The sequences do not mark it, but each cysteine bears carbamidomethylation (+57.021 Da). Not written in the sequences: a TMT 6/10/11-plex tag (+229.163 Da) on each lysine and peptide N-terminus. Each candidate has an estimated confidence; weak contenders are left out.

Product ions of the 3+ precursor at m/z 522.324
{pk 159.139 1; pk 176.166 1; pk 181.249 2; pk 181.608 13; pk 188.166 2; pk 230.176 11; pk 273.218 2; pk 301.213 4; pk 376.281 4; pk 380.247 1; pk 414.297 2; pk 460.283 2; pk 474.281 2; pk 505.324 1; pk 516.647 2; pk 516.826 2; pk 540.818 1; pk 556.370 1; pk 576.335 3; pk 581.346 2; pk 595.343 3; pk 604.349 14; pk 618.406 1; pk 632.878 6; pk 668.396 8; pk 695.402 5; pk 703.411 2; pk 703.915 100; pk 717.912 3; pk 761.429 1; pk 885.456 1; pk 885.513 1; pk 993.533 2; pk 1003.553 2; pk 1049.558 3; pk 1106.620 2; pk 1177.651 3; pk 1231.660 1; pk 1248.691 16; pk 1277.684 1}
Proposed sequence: no confident match

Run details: The sample under study is from Escherichia coli. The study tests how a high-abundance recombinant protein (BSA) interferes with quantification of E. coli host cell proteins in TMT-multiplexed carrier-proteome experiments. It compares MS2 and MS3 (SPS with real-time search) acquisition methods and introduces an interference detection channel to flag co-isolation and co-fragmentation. The sample: strain: DH5-alpha; material: cell lysate digest; medium: LB broth. The protein sample was treated with trypsin for digestion. Instrument: Orbitrap Fusion, HCD.